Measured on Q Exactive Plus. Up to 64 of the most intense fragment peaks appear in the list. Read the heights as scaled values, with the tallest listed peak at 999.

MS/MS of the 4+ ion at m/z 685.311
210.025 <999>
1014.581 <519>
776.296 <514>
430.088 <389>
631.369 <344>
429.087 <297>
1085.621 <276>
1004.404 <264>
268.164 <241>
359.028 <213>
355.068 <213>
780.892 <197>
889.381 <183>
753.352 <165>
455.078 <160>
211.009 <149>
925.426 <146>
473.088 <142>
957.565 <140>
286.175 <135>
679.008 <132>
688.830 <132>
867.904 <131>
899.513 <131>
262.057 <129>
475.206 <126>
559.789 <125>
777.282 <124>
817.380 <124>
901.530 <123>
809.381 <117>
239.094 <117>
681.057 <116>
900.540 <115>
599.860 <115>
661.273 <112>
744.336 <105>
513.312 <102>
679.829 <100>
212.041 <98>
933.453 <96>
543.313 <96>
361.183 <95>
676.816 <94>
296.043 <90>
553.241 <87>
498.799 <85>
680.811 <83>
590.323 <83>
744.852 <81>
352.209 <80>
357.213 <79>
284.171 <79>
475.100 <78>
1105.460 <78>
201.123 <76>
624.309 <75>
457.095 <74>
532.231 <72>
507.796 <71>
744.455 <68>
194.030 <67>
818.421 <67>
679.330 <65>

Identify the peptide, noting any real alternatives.
RGTC[+57.0215]GEDLDTQEEEGKDDLTKGER
Conf.: 0.99

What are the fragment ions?
y6²⁺ = 352.21 | y3 = 361.18 | b4 = 475.21 | b5 = 532.23 | b10²⁺ = 553.24 | y10²⁺ = 559.79 | y5 = 590.32 | y11²⁺ = 624.31 | b6 = 661.27 | y12-H2O²⁺ = 679.83 | prec-H2O⁴⁺ = 680.81 | prec-NH3⁴⁺ = 681.06 | y12²⁺ = 688.83 | y13-H2O²⁺ = 744.34 | y13-NH3²⁺ = 744.85 | y13²⁺ = 753.35 | b7 = 776.30 | y14²⁺ = 817.38 | y7 = 818.42 | y15²⁺ = 867.90 | b8 = 889.38 | y16²⁺ = 925.43 | y8 = 933.45 | b9 = 1004.40 | b10 = 1105.46

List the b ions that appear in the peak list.
b4, b5, b6, b7, b8, b9 and b10.

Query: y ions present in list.
y3, y5, y6, y7, y8, y10, y11, y12, y13, y14, y15 and y16.